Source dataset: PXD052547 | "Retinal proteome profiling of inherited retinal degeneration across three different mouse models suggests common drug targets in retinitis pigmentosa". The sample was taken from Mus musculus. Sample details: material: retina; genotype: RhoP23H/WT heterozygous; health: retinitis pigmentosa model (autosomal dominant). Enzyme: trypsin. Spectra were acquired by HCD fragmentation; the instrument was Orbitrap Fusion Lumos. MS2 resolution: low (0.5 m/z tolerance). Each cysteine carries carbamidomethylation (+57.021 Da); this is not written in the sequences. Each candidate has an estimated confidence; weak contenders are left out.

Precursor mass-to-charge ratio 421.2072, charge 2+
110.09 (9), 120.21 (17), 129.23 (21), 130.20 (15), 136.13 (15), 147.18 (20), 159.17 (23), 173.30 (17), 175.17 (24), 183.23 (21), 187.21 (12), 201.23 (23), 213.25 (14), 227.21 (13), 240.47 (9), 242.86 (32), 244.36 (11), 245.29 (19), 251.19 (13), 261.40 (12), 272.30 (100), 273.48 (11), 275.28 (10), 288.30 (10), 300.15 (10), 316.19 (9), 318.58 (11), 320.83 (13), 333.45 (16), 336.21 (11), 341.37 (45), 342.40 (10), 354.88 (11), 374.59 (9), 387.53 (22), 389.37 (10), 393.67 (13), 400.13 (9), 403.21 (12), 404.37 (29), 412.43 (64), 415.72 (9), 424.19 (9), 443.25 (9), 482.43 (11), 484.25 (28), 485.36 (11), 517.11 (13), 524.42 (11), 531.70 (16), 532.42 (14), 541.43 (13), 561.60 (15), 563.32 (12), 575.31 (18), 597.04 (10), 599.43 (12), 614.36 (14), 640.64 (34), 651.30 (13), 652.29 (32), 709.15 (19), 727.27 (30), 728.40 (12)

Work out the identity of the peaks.
- y1, 175.17
- y2, 272.30
- y4, 484.25
- y4++, 242.86
- b2, 245.29
- b2-H2O, 227.21
- precursor-H2O++, 412.43
- y4 isotope, 485.36

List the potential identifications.
EDLPDPR
Conf.: 95%

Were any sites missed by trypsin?
None were missed.

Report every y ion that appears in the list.
y1, y2 and y4.

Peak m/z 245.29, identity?
m/z 245.29, ion b2, the first 2 residues (ED), charge 1+.